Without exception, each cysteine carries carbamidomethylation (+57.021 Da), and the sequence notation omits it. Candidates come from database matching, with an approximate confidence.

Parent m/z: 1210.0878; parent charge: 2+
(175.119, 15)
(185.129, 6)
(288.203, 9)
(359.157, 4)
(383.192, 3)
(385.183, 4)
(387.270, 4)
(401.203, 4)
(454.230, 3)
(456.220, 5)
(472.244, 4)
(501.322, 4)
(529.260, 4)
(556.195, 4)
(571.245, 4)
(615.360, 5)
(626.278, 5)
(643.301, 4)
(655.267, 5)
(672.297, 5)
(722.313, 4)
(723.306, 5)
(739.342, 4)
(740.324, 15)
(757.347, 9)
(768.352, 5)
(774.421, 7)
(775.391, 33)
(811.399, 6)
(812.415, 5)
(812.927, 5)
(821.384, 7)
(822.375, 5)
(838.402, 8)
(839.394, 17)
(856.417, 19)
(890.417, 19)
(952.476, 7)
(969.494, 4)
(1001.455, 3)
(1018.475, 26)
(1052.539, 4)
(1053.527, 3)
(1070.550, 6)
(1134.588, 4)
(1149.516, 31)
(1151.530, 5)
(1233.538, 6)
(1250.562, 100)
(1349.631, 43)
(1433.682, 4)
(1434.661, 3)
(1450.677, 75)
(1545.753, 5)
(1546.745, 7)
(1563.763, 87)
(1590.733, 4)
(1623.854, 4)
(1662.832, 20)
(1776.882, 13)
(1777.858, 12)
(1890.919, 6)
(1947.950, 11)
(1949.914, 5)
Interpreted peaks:
mz,ion
175.119,y1
185.129,b2
288.203,y2
383.192,b4-H2O
385.183,internal GNNV
387.270,y3
401.203,b4
454.230,b5-H2O
472.244,b5
529.260,b6
615.360,y5
626.278,b7-NH3
643.301,b7
739.342,b8-H2O
740.324,b8-NH3
757.347,b8
775.391,y6
838.402,b9-H2O
839.394,b9-NH3
856.417,b9
890.417,y7
952.476,b10-NH3
969.494,b10
1001.455,y8-NH3
1018.475,y8
1052.539,b11-H2O
1053.527,b11-NH3
1070.550,b11
1149.516,y9
1233.538,y10-NH3
1250.562,y10
1349.631,y11
1450.677,y12
1545.753,y13-H2O
1546.745,y13-NH3
1563.763,y13
1662.832,y14
1776.882,y15
1890.919,y16
1947.950,y17
Rank 1: ALTDAGNNVLTVTMQDCNNVIR
Certainty: firm
Calculated monoisotopic mass: 2418.1631 Da
Share of listed intensity explained: 84%
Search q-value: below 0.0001
From protein: Fibrinogen C-terminal domain-containing protein (DPMN_129865, A0A9D4H1Y3)
Protein positions: 133-154
Organism: Dreissena polymorpha
Residues whose order the peaks leave open: A1-L2, T3-D4

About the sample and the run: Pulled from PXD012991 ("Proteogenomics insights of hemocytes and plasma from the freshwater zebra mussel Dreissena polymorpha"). Taxonomy: Dreissena polymorpha. Peptides were produced with trypsin as the protease. Analysis was carried out on Q Exactive.